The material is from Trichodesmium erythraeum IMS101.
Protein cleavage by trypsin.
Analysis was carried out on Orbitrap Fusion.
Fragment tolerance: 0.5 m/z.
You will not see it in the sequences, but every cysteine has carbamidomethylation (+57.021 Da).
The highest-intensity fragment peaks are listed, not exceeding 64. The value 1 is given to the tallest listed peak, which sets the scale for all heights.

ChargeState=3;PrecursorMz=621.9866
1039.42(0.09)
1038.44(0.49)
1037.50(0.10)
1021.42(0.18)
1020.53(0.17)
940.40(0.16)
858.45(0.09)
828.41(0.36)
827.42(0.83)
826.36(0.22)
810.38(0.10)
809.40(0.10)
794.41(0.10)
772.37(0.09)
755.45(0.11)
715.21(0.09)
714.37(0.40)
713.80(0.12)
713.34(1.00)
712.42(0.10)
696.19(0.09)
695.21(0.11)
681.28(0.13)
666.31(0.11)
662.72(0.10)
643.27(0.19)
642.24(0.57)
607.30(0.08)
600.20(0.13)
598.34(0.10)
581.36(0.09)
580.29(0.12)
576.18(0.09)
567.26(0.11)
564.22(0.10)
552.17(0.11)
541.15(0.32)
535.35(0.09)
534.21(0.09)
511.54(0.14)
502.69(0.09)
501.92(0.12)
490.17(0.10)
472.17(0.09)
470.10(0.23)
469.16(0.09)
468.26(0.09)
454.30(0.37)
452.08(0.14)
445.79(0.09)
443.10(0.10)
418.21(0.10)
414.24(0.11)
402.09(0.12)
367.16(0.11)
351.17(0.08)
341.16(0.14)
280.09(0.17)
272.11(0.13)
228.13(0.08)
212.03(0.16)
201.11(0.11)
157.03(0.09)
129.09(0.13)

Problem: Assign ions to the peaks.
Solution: 367.16 [y3] | 454.30 [y4] | 541.15 [y5] | 642.24 [y6] | 713.34 [y7] | 826.36 [y8] | 940.40 [y9] | 1037.50 [y10] | 228.13 [b2] | 341.16 [b3] | 598.34 [b5] | 712.42 [b6] | 827.42 [b7] | 1038.44 [b9] | 580.29 [b5-H2O] | 643.27 [y6 isotope] | 828.41 [b7 isotope] | 1039.42 [b9 isotope]

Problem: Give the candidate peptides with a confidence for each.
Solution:
#1 KVLEQNDPNLATSSGYK - very high

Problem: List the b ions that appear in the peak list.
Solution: b2, b3, b5, b6, b7 and b9.

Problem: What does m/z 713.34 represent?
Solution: For m/z 713.34, the assignment is y7: the last 7 residues (ATSSGYK), charge 1+.